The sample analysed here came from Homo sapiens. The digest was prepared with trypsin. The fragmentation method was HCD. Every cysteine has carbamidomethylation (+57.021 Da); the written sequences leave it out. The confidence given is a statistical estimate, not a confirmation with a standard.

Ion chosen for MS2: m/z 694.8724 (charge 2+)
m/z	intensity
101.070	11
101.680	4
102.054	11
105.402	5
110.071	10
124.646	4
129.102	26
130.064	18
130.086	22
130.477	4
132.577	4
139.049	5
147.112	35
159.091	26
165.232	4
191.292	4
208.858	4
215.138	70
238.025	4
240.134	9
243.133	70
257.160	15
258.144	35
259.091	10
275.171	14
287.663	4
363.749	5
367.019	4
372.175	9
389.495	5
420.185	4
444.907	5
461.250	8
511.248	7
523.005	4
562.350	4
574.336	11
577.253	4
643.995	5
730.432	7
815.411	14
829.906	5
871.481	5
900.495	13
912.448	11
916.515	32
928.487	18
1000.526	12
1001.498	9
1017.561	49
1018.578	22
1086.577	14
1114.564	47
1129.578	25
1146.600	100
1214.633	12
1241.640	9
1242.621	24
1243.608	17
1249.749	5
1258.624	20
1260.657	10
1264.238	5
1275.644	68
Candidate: IEETWRLWQK
Chance of being right: 0.99
Elemental formula: C65H97N17O17
Calculated mass: 1387.7248 Da
Bonds covered: 9 of 9
Observed mass: 1387.730 Da
Fragment matches: 1146.600 y8 | 243.133 b2 | 215.138 a2 | 1275.644 y9 | 1017.561 y7 | 1114.564 b8 | 147.112 y1 | 258.144 y2-NH3 | 916.515 y6 | 159.091 imm W | 129.102 y1-H2O | 1129.578 y8-NH3 | 1242.621 b9 | 130.086 y1-NH3 | 1258.624 y9-NH3 | 928.487 b7 | 257.160 y2-H2O | 1086.577 a8 | 275.171 y2 | 900.495 a7 | 1214.633 a9 | 1000.526 y7-NH3 | 102.054 imm E | 101.070 imm Q | 574.336 y4 | 259.091 int. EE | 372.175 b3 | 461.250 y3 | 730.432 y5